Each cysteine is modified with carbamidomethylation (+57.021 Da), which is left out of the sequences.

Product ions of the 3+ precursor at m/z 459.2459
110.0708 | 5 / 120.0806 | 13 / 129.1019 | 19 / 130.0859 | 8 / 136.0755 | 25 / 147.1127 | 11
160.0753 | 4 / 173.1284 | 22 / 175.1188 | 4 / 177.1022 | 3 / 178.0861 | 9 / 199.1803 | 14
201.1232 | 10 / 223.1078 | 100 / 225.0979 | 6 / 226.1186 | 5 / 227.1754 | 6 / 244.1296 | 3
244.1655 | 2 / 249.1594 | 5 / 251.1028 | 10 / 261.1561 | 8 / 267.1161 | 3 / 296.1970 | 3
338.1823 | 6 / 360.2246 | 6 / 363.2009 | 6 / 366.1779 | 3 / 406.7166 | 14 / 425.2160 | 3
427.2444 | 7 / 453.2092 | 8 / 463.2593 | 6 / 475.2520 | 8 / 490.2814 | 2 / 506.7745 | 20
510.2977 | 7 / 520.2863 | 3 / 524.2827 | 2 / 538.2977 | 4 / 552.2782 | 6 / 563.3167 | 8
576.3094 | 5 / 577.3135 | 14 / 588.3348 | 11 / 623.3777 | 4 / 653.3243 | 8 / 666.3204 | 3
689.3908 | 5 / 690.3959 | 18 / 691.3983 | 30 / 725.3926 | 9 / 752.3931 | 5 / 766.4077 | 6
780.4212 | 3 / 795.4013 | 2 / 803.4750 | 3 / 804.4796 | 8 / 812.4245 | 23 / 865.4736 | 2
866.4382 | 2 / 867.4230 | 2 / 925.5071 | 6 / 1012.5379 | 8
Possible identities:
1. SYISISHLDVNK, secure, 99%
Formula: C61H98N16O20 | Error: +1.1 ppm | Matched intensity: 63% | Bond coverage: 10 of 11 | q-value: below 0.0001 | Protein: Uncharacterized protein (KIW84_051591, A0A9D4WMH7) | Position in protein: 374-385 | Order not fixed by the main ion series: S1-Y2
Peak identities: 147.11 (y1), 261.16 (y2), 360.22 (y3), 475.25 (y4), 588.33 (y5), 725.39 (y6), 363.20 (y6(2+)), 812.42 (y7), 406.72 (y7(2+)), 925.51 (y8), 463.26 (y8(2+)), 1012.54 (y9), 506.77 (y9(2+)), 563.32 (y10(2+)), 251.10 (b2), 129.10 (y1-H2O), 130.09 (y1-NH3), 244.13 (y2-NH3), 795.40 (y7-NH3), 223.11 (a2), 173.13 (int. IS-CO), 201.12 (int. IS), 225.10 (int. SH), 338.18 (int. ISH), 366.18 (int. HLD), 425.22 (int. SISH), 453.21 (int. SHLD), 110.07 (imm(H)), 136.08 (imm(Y))

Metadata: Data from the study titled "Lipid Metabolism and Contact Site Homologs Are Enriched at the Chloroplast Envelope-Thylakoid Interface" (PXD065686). Sample origin: Lathyrus oleraceus. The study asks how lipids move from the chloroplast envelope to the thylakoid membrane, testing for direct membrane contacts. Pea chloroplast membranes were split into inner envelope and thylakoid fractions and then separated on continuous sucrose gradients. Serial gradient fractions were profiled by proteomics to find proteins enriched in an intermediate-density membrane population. Digestion enzyme: trypsin. Data were collected on Orbitrap Eclipse.